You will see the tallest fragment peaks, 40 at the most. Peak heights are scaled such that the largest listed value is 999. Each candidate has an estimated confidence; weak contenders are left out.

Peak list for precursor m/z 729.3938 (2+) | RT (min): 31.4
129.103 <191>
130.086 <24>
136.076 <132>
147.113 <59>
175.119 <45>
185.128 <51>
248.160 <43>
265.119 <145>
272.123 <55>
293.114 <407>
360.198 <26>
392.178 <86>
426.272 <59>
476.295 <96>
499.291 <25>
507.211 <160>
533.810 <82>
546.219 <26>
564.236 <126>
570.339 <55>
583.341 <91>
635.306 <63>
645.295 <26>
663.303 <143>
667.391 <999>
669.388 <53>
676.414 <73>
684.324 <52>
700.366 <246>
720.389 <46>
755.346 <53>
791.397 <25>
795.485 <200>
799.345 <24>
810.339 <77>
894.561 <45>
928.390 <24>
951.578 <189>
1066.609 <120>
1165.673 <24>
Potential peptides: {"YEVN(deam)GVKPPIGQR": 0.99}
PTMs: deamidation on N4
Calculated monoisotopic mass: 1456.7674 Da
Mass error: +3.9 ppm
Share of listed intensity explained: 76%
Protein match: Bone morphogenetic protein 1 (BMP1, P13497)
Protein's organism: Homo sapiens
Neutral mass: 1456.773 Da
Marked peaks: y6 667.391 | b2 293.114 | y7 795.485 | y9 951.578 | b4 507.211 | a2 265.119 | b6 663.303 | Y immonium 136.076 | b5 564.236 | y10 1066.609 | y9++ 476.295 | y11++ 583.341 | b3 392.178 | y10++ 533.810 | a6 635.306 | y5 570.339 | int. VN(deam)G 272.123 | precursor-H2O++ 720.389 | y8 894.561 | y1 175.119 | b5-H2O 546.219 | b6-H2O 645.295 | y3 360.198 | b7 791.397 | y11 1165.673

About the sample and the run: Organism(s): Homo sapiens. Proteins were proteolysed with trypsin. Fragment ions were generated by HCD.